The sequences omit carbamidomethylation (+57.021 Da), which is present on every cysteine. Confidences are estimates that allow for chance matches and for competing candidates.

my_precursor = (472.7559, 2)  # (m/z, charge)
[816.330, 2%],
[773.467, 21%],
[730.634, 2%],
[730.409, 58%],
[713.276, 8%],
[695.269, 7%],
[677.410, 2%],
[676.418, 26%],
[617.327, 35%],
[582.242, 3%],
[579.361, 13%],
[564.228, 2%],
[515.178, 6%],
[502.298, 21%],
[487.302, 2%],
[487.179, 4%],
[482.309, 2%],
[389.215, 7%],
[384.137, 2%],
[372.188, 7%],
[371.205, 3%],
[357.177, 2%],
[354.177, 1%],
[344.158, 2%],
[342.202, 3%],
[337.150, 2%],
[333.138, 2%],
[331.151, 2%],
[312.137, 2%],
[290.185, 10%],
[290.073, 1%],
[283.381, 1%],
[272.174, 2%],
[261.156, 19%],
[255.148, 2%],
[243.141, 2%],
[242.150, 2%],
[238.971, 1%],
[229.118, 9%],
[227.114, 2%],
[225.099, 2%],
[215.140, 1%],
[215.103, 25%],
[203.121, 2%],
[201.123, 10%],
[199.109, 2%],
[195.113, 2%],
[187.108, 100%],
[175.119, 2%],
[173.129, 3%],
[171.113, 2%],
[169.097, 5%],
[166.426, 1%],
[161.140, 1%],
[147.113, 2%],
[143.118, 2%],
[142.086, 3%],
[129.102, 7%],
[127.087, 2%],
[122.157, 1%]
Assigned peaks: {"187.108": "a2", "730.409": "y6", "617.327": "y5", "215.103": "b2", "502.298": "y4", "261.156": "y2", "201.123": "LD-CO internal", "229.118": "LD internal", "389.215": "y3", "372.188": "y3-NH3", "129.102": "y1-H2O", "371.205": "y3-H2O", "342.202": "LDL internal", "357.177": "DLQ internal", "147.113": "y1", "242.150": "LQ internal", "243.141": "y4-NH3++"}
Putative IDs:
1. DVLDLQNK [near certain]
Mods: none; Elemental formula: C40H69N11O15; Theoretical neutral mass: 943.4975 Da; Mass error: -0.2 ppm; Share of listed intensity explained: 66%; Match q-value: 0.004; Protein's organism: Trichoplusia ni; Precursor neutral mass: 943.497 Da; Residues whose order the peaks leave open: D1-V2

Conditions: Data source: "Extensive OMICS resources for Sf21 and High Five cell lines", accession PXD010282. The study's record names Spodoptera frugiperda and Trichoplusia ni. Experimental condition: strain: High Five; material: cells; extract: tryptic peptides, high pH reversed-phase prefractionated; method: MaxQuant Andromeda peak list, HCD FTMS. The digestion used trypsin. Peaks come from MaxQuant's processed lists, in which most multiply charged fragments are given as 1+.